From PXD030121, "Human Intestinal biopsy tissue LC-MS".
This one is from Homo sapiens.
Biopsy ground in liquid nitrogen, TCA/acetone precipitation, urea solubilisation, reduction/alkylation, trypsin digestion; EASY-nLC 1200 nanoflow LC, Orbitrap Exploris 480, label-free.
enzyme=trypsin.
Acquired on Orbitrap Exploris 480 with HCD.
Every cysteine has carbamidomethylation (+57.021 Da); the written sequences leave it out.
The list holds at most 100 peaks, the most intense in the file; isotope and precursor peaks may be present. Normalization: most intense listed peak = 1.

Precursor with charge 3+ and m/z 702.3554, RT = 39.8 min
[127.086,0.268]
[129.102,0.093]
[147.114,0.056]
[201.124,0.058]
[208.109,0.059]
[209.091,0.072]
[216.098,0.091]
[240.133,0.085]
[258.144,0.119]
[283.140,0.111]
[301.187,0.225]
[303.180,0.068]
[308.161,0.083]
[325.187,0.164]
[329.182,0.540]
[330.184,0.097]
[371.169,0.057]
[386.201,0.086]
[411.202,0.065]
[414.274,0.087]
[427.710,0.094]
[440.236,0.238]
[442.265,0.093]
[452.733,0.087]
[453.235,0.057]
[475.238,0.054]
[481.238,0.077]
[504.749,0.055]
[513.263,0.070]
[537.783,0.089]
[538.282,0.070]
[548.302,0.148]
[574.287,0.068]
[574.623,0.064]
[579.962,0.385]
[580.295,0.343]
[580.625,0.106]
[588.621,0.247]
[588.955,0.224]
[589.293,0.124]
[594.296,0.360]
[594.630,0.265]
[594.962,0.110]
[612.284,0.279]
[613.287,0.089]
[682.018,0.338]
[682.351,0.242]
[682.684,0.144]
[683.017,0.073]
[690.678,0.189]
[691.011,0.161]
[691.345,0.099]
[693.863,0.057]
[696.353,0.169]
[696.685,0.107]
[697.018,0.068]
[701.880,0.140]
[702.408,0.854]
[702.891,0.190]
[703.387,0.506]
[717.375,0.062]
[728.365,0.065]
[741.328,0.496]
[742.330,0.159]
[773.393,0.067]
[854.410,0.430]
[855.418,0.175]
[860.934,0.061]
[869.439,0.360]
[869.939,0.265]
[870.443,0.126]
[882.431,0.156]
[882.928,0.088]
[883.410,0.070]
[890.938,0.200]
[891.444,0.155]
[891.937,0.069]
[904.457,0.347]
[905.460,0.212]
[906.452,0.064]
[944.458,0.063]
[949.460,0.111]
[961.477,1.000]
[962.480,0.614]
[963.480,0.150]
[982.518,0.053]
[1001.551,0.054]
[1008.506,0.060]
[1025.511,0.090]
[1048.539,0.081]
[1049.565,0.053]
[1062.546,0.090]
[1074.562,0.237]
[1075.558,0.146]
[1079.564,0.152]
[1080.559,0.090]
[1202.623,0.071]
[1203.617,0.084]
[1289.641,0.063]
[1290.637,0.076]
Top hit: no reliable match
Neutral mass: 2104.044 Da